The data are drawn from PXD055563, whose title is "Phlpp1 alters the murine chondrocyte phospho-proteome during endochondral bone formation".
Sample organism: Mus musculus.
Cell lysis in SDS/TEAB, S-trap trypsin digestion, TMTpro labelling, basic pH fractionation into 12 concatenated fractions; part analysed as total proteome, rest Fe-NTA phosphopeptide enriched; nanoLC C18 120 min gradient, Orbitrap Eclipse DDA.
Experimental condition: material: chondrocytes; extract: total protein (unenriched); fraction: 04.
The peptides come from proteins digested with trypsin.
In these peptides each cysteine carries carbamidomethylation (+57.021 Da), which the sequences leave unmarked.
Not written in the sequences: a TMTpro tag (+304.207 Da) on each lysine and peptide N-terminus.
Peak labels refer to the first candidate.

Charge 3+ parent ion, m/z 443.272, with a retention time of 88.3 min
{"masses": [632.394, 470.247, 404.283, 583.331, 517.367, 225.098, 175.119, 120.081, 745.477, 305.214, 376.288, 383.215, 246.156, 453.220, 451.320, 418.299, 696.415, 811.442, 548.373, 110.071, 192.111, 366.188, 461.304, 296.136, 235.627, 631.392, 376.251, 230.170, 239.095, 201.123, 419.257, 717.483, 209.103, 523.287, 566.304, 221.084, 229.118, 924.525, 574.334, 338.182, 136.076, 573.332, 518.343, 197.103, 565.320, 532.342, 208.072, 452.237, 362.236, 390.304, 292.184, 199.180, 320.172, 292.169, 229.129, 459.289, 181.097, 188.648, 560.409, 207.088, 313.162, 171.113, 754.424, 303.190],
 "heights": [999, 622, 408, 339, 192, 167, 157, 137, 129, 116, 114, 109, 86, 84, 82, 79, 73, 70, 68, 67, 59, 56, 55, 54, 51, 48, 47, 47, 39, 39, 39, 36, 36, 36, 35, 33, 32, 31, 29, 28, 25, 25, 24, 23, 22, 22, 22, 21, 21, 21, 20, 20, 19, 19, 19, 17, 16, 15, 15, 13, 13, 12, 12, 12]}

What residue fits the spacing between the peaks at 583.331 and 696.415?
Delta = 113.084; match: leucine or isoleucine (L/I) (residue mass 113.084).

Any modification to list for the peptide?
None to report.

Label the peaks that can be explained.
{"y1 +R": 175.119, "y2 +A": 246.156, "y3 +H": 383.215, "y3 2+": 192.111, "y4 +S": 470.247, "y4 2+": 235.627, "y5 +I": 583.331, "y5 2+": 292.169, "y6 +I": 696.415, "y7 +D": 811.442, "y8 +L": 924.525, "b1 +V": 404.283, "b2 +L": 517.367, "b3 +D": 632.394, "b4 +I": 745.477, "y2-NH3": 229.129, "y3-NH3": 366.188, "y4-H2O": 452.237, "y4-NH3": 453.220, "y5-H2O": 565.320, "y5-NH3": 566.304, "a1": 376.288, "a4": 717.483, "internal SH-CO": 197.103, "internal IS": 201.123, "internal SH-H2O": 207.088, "internal HA": 209.103, "internal SH": 225.098, "internal LD": 229.118, "internal SHA": 296.136, "internal ISH-H2O": 320.172, "internal ISH": 338.182, "imm. H": 110.071, "cleaved tag": 305.214}

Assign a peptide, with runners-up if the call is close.
VLDIISHAR
Estimated probability: 0.99

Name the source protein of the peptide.
Large ribosomal subunit protein mL37 (Mrpl37, Q921S7), residues 154 to 162.

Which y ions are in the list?
y1, y2, y3, y4, y5, y6, y7 and y8.